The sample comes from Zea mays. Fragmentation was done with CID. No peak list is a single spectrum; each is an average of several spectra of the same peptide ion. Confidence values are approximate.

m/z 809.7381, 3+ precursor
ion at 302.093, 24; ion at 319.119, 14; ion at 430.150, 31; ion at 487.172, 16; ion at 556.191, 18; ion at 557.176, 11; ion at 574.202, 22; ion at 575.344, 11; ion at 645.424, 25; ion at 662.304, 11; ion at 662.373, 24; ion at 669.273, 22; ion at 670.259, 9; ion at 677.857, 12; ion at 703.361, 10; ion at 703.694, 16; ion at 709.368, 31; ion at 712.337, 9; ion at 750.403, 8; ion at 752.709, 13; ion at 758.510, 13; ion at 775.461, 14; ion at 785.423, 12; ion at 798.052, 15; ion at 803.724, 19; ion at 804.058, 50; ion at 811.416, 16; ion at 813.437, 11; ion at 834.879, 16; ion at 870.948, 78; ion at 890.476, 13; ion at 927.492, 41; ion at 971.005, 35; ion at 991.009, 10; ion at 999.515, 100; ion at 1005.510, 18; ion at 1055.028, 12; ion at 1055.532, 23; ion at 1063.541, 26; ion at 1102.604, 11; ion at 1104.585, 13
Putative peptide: DGEQGSLN[Deamidated]GTLHIVDDLSSLSIR - firm, 99%
Modifications: deamidation on N8 | Formula: C101H167N29O40 | Calculated mass: 2426.1925 Da | Cleavages seen: 13 of 22 | Stretches of unproven order: D1-E3, G9-L11, H12-I13, S19-R23
Fragment annotation: 302.093 b3 | 430.150 b4 | 487.172 b5 | 556.191 b6-H2O | 557.176 b6-NH3 | 574.202 b6 | 575.344 y5 | 662.304 b13++ | 662.373 y6 | 669.273 b7-H2O | 670.259 b7-NH3 | 677.857 y12++ | 709.368 y20+++ | 775.461 y7 | 803.724 prec-H2O+++ | 804.058 prec-NH3+++ | 813.437 y15++ | 870.948 y16++ | 890.476 y8 | 927.492 y17++ | 971.005 y18++ | 991.009 y19-NH3++ | 999.515 y19++ | 1005.510 y9 | 1055.028 y20-NH3++ | 1055.532 y20-NH3++ 13C | 1063.541 y20++ | 1104.585 y10